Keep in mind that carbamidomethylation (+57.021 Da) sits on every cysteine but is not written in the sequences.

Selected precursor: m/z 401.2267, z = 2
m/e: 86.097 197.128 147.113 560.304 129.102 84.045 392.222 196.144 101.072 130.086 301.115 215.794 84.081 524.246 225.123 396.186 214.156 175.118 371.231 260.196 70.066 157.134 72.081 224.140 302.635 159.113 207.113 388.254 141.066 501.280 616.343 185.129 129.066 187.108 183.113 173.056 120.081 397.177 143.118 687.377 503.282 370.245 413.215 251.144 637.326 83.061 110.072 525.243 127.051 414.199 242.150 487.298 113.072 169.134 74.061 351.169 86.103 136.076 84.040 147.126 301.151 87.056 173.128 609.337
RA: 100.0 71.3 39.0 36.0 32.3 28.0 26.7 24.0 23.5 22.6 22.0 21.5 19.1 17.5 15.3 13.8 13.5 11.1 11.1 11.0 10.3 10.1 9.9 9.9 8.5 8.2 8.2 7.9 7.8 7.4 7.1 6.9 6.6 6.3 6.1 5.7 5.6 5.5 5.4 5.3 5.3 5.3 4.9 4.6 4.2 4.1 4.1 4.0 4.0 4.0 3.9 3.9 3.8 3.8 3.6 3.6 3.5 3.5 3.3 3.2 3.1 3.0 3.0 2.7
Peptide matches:
#1 QLGDQLK (99%)
Molecular formula: C34H60N10O12 | Calculated monoisotopic mass: 800.4392 Da | Explained intensity: 60% | Bond coverage: 5 of 6 | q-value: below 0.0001 | Protein: Paramyosin (EmuJ_000763300, A0A068YCY6) | Residues: 416-422 | Organism: Echinococcus multilocularis | Precursor neutral mass: 800.439 Da | Order not fixed by the main ion series: Q1-L2
What each peak is:
m/z 147.113: y1
m/z 260.196: y2
m/z 388.254: y3
m/z 503.282: y4
m/z 560.304: y5
m/z 242.150: b2
m/z 414.199: b4
m/z 129.102: y1-H2O
m/z 130.086: y1-NH3
m/z 370.245: y3-H2O
m/z 371.231: y3-NH3
m/z 224.140: b2-H2O
m/z 225.123: b2-NH3
m/z 396.186: b4-H2O
m/z 524.246: b5-H2O
m/z 637.326: b6-H2O
m/z 101.072: a1
m/z 214.156: a2
m/z 392.222: p-H2O^2
m/z 173.056: int(GD)
m/z 301.115: int(GDQ)
m/z 84.045: imm Q-NH3
m/z 84.081: imm K-NH3
m/z 86.097: imm L/I

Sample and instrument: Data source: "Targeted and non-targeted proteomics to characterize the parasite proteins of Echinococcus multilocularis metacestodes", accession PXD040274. Organism: Echinococcus multilocularis. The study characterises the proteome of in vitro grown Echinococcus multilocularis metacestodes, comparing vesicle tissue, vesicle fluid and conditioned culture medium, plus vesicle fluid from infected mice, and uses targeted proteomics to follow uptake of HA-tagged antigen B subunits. Sample details: material: metacestode vesicle tissue; method: nanoLC C18, Q Exactive, data-dependent label-free. Digestion enzyme: trypsin. The experiment used HCD for fragmentation.